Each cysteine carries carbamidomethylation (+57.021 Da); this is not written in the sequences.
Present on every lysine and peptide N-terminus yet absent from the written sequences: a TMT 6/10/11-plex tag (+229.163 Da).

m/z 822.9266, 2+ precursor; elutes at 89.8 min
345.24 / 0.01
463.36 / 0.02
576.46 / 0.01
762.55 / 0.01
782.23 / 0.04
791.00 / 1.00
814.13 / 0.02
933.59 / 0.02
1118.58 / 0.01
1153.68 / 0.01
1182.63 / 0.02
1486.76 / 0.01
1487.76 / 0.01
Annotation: 463.36 -> y2 +SK | 576.46 -> y3 +I | 762.55 -> y4 +W | 933.59 -> y6 +GN | 1153.68 -> y8 +GY | 345.24 -> b1 +D | 1182.63 -> b8
Proposed peptides:
  DM[+15.9949]GYGNWISK (0.90)
Mods: oxidation on M2; Monoisotopic mass: 1643.8383 Da; Precursor mass error: +0.2 ppm; Taxon: Homo sapiens; Measured neutral mass: 1643.839 Da; Stretches of unproven order: G3-Y4, G5-N6, S9-K10

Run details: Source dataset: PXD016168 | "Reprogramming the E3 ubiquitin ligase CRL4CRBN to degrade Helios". Species of origin: Homo sapiens. The study develops small-molecule molecular glues that reprogram the CRL4-CRBN E3 ligase to degrade the Treg transcription factor Helios. Global proteomics in Jurkat cells treated with DMSO (triplicate) or 1 µM of compound ALV1 or ALV2 for 4 hours assesses degradation selectivity, with all conditions multiplexed in one TMT 11-plex pool analysed as 24 fractions. Sample details: run type: fraction series; strain: Jurkat; material: cells; health: T-cell acute lymphoblastic leukemia cell line; time: 4 hours; tmt channels: vehicle (DMSO) x3, ALV1 1 µM, ALV2 1 µM; fraction: 23. Enzyme: trypsin. Peptides were fragmented with CID and the spectra were recorded on Orbitrap Fusion Lumos. MS2 resolution: low (0.5 m/z tolerance).